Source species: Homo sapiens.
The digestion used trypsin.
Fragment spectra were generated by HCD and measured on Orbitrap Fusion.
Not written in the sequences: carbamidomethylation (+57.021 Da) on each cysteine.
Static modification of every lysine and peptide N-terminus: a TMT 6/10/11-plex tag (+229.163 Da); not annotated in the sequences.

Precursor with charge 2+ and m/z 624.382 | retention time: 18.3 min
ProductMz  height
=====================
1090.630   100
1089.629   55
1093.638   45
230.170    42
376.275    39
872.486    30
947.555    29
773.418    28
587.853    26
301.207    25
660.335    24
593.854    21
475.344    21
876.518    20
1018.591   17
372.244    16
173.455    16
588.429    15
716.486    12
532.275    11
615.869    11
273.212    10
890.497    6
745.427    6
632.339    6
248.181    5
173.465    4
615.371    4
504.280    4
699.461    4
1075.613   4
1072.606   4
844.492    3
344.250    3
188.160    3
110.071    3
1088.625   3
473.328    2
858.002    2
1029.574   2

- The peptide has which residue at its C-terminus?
  K (lysine).

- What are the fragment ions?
  230.17,intact tag
273.21,a1
301.21,b1
344.25,a2
372.24,b2
376.28,y1
475.34,y2
504.28,a3
532.28,b3
588.43,y3
615.37,p-18(2+)
615.87,p-17(2+)
632.34,a4
660.34,b4
699.46,y4-17
716.49,y4
745.43,a5
773.42,b5
844.49,a6
872.49,b6
876.52,y5
947.56,y6

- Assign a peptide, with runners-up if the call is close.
  AACQLVK [99%]

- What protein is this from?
  WD repeat-containing protein 37 (WDR37, Q9Y2I8), residues 144 to 150.

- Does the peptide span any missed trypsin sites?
  Missed cleavages: none.

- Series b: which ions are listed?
  b1, b2, b3, b4, b5 and b6.

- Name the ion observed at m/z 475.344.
  The signal at m/z 475.344 is annotated y2: the last 2 residues (VK), charge 1+.